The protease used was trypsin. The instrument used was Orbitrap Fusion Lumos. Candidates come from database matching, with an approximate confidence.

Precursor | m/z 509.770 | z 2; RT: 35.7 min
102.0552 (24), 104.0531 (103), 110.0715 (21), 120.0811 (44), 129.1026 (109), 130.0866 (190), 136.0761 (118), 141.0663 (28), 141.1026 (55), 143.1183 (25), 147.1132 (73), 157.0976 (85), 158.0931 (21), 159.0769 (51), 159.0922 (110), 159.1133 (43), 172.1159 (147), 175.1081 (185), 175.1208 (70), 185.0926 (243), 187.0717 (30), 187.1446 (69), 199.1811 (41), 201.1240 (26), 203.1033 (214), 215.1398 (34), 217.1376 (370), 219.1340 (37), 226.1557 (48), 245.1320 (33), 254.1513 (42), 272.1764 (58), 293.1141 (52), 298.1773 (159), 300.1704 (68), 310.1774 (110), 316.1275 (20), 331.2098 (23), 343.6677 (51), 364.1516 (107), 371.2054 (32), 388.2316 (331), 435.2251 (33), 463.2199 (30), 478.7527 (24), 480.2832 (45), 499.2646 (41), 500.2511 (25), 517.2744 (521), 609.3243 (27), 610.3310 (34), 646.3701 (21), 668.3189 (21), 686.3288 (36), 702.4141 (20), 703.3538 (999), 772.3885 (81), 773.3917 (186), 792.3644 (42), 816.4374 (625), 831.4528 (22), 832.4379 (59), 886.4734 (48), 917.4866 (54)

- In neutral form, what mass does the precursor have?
  The expression (m/z − 1.00728) × 2 evaluates to 1017.525 Da.

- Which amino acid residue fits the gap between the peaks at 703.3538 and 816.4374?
  A gap of 113.0836 fits leucine or isoleucine (L/I), residue mass 113.0841.

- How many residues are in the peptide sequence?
  Peptide length = 9 residues.

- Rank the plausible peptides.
  1) TTLWEGGVR 0.99

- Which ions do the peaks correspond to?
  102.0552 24 immonium E
104.0531 103 ?
110.0715 21 ?
120.0811 44 ?
129.1026 109 internal-GV-28
130.0866 190 ?
136.0761 118 ?
141.0663 28 ?
141.1026 55 ?
143.1183 25 ?
147.1132 73 ?
157.0976 85 internal-GV
158.0931 21 y1-17
159.0769 51 internal-EG-28
159.0922 110 immonium W
159.1133 43 ?
172.1159 147 ?
175.1081 185 a2
175.1208 70 y1
185.0926 243 b2-18
187.0717 30 internal-EG
187.1446 69 internal-TL-28
199.1811 41 ?
201.1240 26 ?
203.1033 214 b2
215.1398 34 internal-TL
217.1376 370 ?
219.1340 37 ?
226.1557 48 ?
245.1320 33 ?
254.1513 42 ?
272.1764 58 internal-LW-28
293.1141 52 ?
298.1773 159 b3-18
300.1704 68 internal-LW
310.1774 110 ?
316.1275 20 internal-WE
331.2098 23 y3
343.6677 51 y6-17^2+
364.1516 107 ?
371.2054 32 y4-17
388.2316 331 y4
435.2251 33 ?
463.2199 30 ?
478.7527 24 ?
480.2832 45 ?
499.2646 41 y5-18
500.2511 25 y5-17
517.2744 521 y5
609.3243 27 ?
610.3310 34 ?
646.3701 21 ?
668.3189 21 ?
686.3288 36 y6-17
702.4141 20 ?
703.3538 999 y6
772.3885 81 ?
773.3917 186 ?
792.3644 42 ?
816.4374 625 y7
831.4528 22 ?
832.4379 59 ?
886.4734 48 ?
917.4866 54 y8

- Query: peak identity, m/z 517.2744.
  The peak at m/z 517.2744 is the ion y5, which here means the last 5 residues (EGGVR), charge 1+.